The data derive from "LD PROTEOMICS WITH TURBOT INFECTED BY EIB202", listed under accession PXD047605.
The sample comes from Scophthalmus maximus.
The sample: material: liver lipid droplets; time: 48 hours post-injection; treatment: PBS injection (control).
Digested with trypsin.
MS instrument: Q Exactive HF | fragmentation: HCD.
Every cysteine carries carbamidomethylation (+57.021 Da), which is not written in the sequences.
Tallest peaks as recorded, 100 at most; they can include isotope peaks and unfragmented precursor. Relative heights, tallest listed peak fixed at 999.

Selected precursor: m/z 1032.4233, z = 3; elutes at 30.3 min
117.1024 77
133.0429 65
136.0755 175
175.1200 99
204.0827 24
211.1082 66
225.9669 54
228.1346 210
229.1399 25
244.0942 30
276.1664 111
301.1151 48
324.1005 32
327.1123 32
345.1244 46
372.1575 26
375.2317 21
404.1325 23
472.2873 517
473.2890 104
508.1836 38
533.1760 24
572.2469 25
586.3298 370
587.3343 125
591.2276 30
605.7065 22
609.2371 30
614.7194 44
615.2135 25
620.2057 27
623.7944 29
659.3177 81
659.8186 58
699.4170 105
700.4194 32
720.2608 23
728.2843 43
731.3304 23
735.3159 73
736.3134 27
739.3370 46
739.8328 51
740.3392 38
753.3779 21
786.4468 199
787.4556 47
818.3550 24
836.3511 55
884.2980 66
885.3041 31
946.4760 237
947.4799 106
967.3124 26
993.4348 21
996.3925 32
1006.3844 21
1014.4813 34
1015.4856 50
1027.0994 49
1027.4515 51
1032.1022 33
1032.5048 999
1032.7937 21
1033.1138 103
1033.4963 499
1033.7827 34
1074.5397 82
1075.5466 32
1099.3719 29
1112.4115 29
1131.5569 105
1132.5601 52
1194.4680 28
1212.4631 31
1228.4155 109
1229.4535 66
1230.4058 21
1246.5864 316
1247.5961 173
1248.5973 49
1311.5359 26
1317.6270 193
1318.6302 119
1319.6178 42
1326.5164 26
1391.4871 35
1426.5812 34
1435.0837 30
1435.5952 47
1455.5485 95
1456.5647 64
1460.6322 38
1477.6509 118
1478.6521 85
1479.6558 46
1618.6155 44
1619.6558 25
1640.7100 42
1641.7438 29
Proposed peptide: VQPSCYTCDTNEYCAN(+0.98)GQCSINPVTR
Reliability: very high, 99%
Mods: deamidation on N16; Precursor mass error: -1.4 ppm; Matched intensity: 62%; Cleavages seen: 21 of 25; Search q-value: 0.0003; Measured neutral mass: 3094.248 Da
Peak annotations: 472.2873 = y4; 586.3298 = y5; 1246.5864 = y11; 946.4760 = y8; 228.1346 = b2; 786.4468 = y7; 1317.6270 = y12; 136.0755 = immonium Y; 1247.5961 = y11 M+1; 587.3343 = y5 M+1; 1318.6302 = y12 M+1; 1477.6509 = y13; 276.1664 = y2; 947.4799 = y8 M+1; 1131.5569 = y10; 699.4170 = y6; 473.2890 = y4 M+1; 175.1200 = y1; 1455.5485 = b12; 1478.6521 = y13 M+1; 1074.5397 = y9; 659.3177 = y12^2; 735.3159 = b6; 211.1082 = b2-17; 133.0429 = immonium C(cam); 659.8186 = y12^2 M+1; 836.3511 = b7; 1132.5601 = y10 M+1; 739.8328 = y13^2 M+1; 1248.5973 = y11 M+2; 301.1151 = int N(+0.98)GQ; 787.4556 = y7 M+1; 345.1244 = int PSC; 739.3370 = y13^2; 1479.6558 = y13 M+2; 1618.6155 = b13; 1640.7100 = y14; 1460.6322 = y13-17; 508.1836 = int PSCY; 740.3392 = y13^2 M+2; 327.1123 = int PSC-18; 700.4194 = y6 M+1; 324.1005 = int CY; 996.3925 = b8; 1075.5466 = y9 M+1; 1212.4631 = b10; 244.0942 = int NE; 609.2371 = int PSCYT; 623.7944 = y11^2; 1194.4680 = b10-18; 736.3134 = b6 M+1; 1326.5164 = b11; 572.2469 = b5; 229.1399 = b2 M+1; 818.3550 = b7-18; 375.2317 = y3